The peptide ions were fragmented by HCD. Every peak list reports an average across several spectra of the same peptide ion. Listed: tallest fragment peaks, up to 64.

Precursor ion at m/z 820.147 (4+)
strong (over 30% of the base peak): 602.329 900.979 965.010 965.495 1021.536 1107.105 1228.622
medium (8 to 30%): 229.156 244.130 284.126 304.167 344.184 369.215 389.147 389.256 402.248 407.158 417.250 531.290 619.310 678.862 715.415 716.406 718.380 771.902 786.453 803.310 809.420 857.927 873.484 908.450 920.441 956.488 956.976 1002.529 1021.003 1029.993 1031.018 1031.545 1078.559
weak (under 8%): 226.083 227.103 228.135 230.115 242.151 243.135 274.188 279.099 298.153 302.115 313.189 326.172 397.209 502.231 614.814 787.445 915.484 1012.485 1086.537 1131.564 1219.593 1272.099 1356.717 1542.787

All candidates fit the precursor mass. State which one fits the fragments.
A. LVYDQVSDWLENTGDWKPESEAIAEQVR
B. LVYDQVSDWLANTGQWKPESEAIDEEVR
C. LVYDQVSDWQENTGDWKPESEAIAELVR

A, namely LVYDQVSDWLENTGDWKPESEAIAEQVR. How many b and y ions match? 21 for A, 7 for B and 6 for C.

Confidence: very high, 99%
Matched peaks: [(227.103, "int PE"), (228.135, "int QV"), (243.135, "int LE"), (274.188, "y2+"), (279.099, "int YD"), (302.115, "int DW"), (389.147, "int SDW"), (402.248, "y3+"), (407.158, "int YDQ"), (502.231, "int SDWL"), (531.290, "y4+"), (602.329, "y5+"), (614.814, "y11++"), (619.310, "b5+"), (678.862, "y12++"), (715.415, "y6+"), (716.406, "y6+ isotope"), (718.380, "b6+"), (771.902, "y13++"), (786.453, "y7+"), (787.445, "y7+ isotope"), (857.927, "y15++"), (908.450, "y16++"), (920.441, "b8+"), (1002.529, "y9+"), (1029.993, "y18++"), (1086.537, "y19++"), (1131.564, "y10+"), (1228.622, "y11+"), (1272.099, "y22-NH3++"), (1356.717, "y12+"), (1542.787, "y13+")]